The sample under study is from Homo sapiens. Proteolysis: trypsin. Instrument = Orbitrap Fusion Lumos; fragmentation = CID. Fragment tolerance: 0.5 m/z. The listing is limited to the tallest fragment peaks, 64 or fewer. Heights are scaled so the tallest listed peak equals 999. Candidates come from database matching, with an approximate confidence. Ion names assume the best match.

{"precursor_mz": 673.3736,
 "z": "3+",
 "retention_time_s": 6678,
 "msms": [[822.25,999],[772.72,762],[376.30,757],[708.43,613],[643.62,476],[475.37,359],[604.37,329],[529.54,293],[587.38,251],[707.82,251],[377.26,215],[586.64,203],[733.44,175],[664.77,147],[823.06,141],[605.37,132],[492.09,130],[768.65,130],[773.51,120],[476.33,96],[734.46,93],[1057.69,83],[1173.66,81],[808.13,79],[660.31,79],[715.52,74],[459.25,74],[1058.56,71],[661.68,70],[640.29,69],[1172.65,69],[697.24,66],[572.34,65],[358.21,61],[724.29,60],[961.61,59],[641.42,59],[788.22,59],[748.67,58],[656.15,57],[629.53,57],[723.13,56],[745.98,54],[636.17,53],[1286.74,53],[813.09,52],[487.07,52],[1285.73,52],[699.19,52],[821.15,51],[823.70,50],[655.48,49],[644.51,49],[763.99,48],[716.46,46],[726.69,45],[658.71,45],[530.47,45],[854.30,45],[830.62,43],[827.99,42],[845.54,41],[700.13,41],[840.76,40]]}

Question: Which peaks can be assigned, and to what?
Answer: 376.30 y1, 475.37 y2, 604.37 y3, 733.44 y4, 961.61 y6, 459.25 b4, 572.34 b5, 1057.69 b7, 529.54 b7++, 1172.65 b8, 586.64 b8++, 1285.73 b9, 643.62 b9++, 707.82 b10++, 772.72 b11++, 822.25 b12++, 377.26 y1 13C, 476.33 y2 13C, 605.37 y3 13C, 734.46 y4 13C

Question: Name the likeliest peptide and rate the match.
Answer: [Acetyl]-ASEELQK[TMT6plex]DLEEVK[TMT6plex]
Confidence: near certain

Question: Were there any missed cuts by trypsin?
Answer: Cleavage did not occur after K7; the total is 1.